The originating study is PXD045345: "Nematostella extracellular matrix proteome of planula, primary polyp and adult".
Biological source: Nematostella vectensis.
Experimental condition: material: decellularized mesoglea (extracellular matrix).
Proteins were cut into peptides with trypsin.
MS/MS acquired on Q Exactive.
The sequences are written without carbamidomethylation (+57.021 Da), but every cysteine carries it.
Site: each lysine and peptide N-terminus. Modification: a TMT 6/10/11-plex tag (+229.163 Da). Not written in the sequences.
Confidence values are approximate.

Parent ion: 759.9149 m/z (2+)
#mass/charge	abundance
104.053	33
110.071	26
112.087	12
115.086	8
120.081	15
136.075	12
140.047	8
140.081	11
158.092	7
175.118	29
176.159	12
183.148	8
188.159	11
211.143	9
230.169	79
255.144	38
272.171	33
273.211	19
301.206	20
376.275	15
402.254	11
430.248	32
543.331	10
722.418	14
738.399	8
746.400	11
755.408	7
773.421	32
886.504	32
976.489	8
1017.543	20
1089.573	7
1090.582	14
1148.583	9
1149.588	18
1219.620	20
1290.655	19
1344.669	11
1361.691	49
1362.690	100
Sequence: AEITEIMMVPR
Assignment confidence: near certain, 99%
Elemental formula: C63[13C]4H116N15[15N]O19S2 | Matched intensity: 54% | Bonds covered: 9 of 10 | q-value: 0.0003 | Protein match: DNA-directed RNA polymerase subunit (NEMVEDRAFT_v1g229643, A7S8F9)
Marked peaks:
y1	175.118
y2	272.171
y6	746.400
y8	976.489
y9	1089.573
b1	301.206
b2	430.248
b3	543.331
b5	773.421
b6	886.504
b7	1017.543
b8	1148.583
y1-NH3	158.092
y2-NH3	255.144
b5-H2O	755.408
a1	273.211
a2	402.254
imm M	104.053
imm R-NH3	112.087
intact tag	230.169